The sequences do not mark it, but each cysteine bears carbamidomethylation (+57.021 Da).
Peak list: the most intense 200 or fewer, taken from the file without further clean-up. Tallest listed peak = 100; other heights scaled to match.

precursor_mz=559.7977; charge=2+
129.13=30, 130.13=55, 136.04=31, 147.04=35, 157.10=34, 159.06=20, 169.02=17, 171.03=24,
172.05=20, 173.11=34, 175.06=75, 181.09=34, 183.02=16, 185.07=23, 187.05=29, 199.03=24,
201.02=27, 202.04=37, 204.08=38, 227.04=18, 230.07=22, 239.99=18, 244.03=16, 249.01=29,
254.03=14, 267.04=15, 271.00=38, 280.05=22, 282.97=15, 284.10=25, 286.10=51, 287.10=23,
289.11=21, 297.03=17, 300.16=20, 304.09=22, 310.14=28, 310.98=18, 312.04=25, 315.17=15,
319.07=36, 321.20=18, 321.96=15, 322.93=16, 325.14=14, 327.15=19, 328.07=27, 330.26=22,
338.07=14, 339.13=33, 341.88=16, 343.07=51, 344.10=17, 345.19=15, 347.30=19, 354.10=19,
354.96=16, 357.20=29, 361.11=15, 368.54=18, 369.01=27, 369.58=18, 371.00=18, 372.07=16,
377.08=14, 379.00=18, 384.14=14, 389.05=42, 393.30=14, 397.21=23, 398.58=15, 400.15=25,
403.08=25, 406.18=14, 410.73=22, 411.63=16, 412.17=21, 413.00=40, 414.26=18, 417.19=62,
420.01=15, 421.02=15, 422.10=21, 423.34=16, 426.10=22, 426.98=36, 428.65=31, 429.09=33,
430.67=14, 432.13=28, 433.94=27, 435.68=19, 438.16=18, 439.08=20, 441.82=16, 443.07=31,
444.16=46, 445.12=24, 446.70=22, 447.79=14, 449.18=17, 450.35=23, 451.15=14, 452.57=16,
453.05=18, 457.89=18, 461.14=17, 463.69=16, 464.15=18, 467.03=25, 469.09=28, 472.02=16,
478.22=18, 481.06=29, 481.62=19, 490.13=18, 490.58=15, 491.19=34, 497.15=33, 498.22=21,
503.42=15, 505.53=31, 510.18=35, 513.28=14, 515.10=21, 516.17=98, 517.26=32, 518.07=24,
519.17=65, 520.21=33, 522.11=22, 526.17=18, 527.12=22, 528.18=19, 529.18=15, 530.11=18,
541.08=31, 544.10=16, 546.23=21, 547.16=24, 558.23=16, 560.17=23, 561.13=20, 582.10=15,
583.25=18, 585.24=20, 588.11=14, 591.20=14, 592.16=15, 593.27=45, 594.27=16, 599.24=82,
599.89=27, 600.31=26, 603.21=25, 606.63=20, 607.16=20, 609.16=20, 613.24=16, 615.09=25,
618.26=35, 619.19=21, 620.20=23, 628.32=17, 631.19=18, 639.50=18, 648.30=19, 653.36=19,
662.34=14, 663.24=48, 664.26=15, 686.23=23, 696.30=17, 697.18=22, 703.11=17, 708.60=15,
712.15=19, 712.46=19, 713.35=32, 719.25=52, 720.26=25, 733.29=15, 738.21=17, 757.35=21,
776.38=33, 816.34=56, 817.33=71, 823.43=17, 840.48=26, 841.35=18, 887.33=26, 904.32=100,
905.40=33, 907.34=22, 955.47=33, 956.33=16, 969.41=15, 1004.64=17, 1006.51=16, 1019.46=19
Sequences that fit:
1. VDQLM[Oxidation]VIER 0.99
Modified residues: oxidation on M5
Formula: C47H83N13O16S
Calculated mass: 1117.5801 Da
Precursor mass error: +0.6 ppm
Species: Trichodesmium erythraeum
Peak labels:
* 175.06 = y1
* 187.05 = a2
* 304.09 = y2
* 343.07 = b3
* 417.19 = y3
* 438.16 = b4-H2O
* 510.18 = y8++
* 516.17 = y4
* 517.26 = y4 M+1
* 603.21 = b5
* 663.24 = y5
* 664.26 = y5 M+1
* 776.38 = y6
* 904.32 = y7
* 905.40 = y7 M+1
* 1019.46 = y8

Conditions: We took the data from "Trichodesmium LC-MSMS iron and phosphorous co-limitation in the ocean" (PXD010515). Organism(s): Trichodesmium erythraeum IMS101. Experimental condition: strain: IMS101. Proteins were subjected to digestion with trypsin. Instrument for these spectra: Orbitrap Fusion. Low-resolution MS/MS; allow 0.5 m/z on fragment masses.